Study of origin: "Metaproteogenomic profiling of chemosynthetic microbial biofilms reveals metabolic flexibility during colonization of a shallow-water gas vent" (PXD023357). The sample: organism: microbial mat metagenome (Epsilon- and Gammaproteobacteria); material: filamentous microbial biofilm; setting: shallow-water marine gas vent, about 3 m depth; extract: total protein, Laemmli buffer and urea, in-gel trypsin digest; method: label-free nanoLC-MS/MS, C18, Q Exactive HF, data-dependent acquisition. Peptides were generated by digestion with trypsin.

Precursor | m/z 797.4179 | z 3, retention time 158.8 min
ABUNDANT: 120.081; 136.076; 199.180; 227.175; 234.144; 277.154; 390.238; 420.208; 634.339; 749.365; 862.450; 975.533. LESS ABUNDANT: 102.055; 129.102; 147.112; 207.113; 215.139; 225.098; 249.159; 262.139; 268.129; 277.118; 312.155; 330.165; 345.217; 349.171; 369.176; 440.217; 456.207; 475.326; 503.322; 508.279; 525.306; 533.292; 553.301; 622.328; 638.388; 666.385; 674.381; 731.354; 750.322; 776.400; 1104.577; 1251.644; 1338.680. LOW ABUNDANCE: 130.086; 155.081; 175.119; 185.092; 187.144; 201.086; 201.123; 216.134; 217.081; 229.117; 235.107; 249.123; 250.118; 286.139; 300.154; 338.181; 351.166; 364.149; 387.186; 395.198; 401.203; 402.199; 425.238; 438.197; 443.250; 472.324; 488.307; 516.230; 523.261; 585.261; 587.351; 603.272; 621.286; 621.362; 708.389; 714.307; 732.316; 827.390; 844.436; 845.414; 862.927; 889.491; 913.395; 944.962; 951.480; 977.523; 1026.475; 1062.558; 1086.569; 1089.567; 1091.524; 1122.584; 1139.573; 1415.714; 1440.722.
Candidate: ILYLYPSTTSFELIDTIADSK
Chance of being right: 99%
Not ruled out: nothing close
Formula: C111H172N22O36; Theoretical neutral mass: 2389.2305 Da; Matched intensity: 80%; Bond coverage: 16 of 20; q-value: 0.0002; Precursor neutral mass: 2389.232 Da
Assignments:
102.06: E immonium
120.08: F immonium
129.10: y1-H2O
130.09: y1-NH3
136.08: Y immonium
147.11: y1
185.09: int. PS
187.14: int. TI-CO
199.18: a2
201.12: int. ID-CO
207.11: int. SF-CO
215.14: int. TI
216.13: y2-H2O
217.08: int. DT
227.18: b2
229.12: int. ID
234.14: y2
235.11: int. SF
249.12: int. FE-CO
249.16: int. LY-CO
268.13: int. PST-H2O
277.12: int. FE
277.15: int. LY
286.14: int. PST
300.15: int. IAD
312.16: int. IDT-H2O
330.17: int. IDT
349.17: y3
364.15: int. SFE
387.19: int. PSTT
390.24: b3
401.20: int. DTIA
402.20: y4-H2O
420.21: y4
440.22: int. YLY
443.25: int. LIDT
475.33: a4
503.32: b4
533.29: y5
553.30: int. LYLY
621.29: int. PSTTSF
634.34: y6
638.39: a5
666.39: b5
731.35: y7-H2O
749.37: y7
844.44: y8-H2O
862.45: y8
862.93: y16²⁺
975.53: y9
1086.57: y10-H2O
1104.58: y10
1251.64: y11
1338.68: y12
1415.71: b12